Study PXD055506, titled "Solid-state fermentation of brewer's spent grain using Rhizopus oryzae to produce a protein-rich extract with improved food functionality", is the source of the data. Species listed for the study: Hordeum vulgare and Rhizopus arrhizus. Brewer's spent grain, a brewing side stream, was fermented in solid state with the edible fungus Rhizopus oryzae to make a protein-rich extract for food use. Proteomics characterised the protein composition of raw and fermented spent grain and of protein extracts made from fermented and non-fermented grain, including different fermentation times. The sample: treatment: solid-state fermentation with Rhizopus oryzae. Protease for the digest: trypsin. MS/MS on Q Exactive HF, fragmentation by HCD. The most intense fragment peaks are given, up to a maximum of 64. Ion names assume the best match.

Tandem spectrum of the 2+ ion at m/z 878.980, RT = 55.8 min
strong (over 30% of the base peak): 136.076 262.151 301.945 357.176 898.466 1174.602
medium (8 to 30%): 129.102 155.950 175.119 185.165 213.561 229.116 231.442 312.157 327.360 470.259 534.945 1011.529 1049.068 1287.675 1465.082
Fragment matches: y8 (898.466), b3 (357.176), y10 (1174.602), y2 (262.151), immonium Y (136.076), y1 (175.119), y11 (1287.675), b2 (229.116), y9 (1011.529), b4 (470.259), PDV internal (312.157)
Proposed peptide: LDQLIYIPLPDVDSR - 0.99
Modifications: none
Molecular formula: C80H129N19O25
Intensity explained: 63%
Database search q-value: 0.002
Order not fixed by the main ion series: L1-D2, P8-D13